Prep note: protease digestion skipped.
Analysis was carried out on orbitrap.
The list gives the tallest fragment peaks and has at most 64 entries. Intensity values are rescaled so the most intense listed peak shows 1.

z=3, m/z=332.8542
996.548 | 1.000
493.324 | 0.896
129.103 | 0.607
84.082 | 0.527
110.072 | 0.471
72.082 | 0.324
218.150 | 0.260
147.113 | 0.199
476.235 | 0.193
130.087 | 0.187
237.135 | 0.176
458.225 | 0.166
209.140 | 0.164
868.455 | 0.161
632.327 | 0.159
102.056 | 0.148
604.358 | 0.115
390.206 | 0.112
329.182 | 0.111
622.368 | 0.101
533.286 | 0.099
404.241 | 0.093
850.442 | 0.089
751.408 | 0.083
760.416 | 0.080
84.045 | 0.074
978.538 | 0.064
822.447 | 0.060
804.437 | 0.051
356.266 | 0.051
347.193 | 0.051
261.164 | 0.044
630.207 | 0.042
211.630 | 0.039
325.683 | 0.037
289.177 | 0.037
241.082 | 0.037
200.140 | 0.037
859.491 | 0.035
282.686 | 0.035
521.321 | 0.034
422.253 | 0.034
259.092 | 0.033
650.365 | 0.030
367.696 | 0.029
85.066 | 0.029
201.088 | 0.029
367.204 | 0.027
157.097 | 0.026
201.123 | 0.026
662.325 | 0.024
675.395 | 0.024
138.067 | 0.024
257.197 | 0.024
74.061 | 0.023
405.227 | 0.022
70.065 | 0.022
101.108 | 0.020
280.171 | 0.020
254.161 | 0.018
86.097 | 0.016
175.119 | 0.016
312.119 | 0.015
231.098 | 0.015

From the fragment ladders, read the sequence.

Precursor at m/z 332.8542 and 3+, hence neutral mass 995.541 Da.

From a start of water plus a proton (19.018), the y ions read from the C-terminal end:
y1 147.113: +128.095 = K
y2 218.150: +71.037 = A
y3 347.193: +129.043 = E
y4 476.235: +129.042 = E
y 632.327: +156.092 = a gap (could be R, or G + V, in either order)
y 760.416: +128.089 = K
y 859.491: +99.075 = V
The last y ion falls 137.06 short of MH+, which corresponds to H

b ladder (N-terminus first), start = proton (1.007):
b2 237.135: +236.128 = a gap (could be H + V, in either order)
b4 422.253: +185.118 = a gap (could be G + K, in either order)
b5 521.321: +99.068 = V
b6 650.365: +129.044 = E
b8 850.442: +200.077 = a gap (could be A + E, or C + P, in either order)
Gap from the last b ion to MH+ - H2O: 128.10 = K

The complement of y 632.327 lies 57.02 from b 422.253: G

HVKGVEEAK, calculated mass 995.540 Da, is the peptide that was matched.

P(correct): 99%
Fragment annotation: 72.082 is imm. V, 74.061 is y(1)++, 84.045 is imm. E-H2O, 84.082 is imm. K-NH3, 101.108 is imm. K, 102.056 is imm. E, 110.072 is imm. H, 129.103 is y(1)-H2O, 130.087 is y(1)-NH3, 147.113 is y(1), 157.097 is GV internal, 200.140 is y(2)-H2O, 201.088 is EA internal, 201.123 is y(2)-NH3, 209.140 is a(2), 211.630 is b(4)++, 218.150 is y(2), 231.098 is EE-CO internal, 237.135 is b(2), 241.082 is EE-H2O internal, 259.092 is EE internal, 261.164 is b(5)++, 325.683 is b(6)++, 329.182 is y(3)-H2O, 347.193 is y(3), 390.206 is b(7)++, 404.241 is b(4)-H2O, 405.227 is b(4)-NH3, 422.253 is b(4), 458.225 is y(4)-H2O, 476.235 is y(4), 493.324 is a(5), 521.321 is b(5), 622.368 is a(6), 632.327 is y(6), 650.365 is b(6), 760.416 is y(7), 822.447 is a(8), 850.442 is b(8), 859.491 is y(8), 996.548 is parent